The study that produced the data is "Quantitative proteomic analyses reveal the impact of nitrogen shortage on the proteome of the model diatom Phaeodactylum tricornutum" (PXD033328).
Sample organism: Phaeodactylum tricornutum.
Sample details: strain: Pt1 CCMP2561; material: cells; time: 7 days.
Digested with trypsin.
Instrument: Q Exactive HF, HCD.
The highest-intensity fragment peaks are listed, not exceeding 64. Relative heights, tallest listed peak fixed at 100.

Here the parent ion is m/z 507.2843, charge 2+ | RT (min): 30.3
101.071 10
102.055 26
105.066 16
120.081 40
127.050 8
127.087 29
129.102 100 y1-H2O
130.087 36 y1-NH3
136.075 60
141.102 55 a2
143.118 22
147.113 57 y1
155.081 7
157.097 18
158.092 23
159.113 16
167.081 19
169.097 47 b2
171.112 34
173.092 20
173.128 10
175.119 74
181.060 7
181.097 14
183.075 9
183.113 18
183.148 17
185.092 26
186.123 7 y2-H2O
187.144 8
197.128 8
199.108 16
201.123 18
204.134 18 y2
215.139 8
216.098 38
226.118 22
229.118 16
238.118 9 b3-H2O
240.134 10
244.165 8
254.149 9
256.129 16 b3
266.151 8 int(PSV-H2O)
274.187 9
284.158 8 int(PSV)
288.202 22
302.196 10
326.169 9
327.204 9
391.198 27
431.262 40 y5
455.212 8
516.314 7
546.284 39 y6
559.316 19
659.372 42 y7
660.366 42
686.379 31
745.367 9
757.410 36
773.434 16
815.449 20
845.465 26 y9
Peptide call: APSVLN[Deamidated]GGLGK
Est. probability: 99%
Elemental formula: C44H76N12O15
Share of listed intensity explained: 35%
Source protein: Protein fucoxanthin chlorophyll a/c protein (Lhcr10, B7GCV9)
Measured neutral mass: 1012.554 Da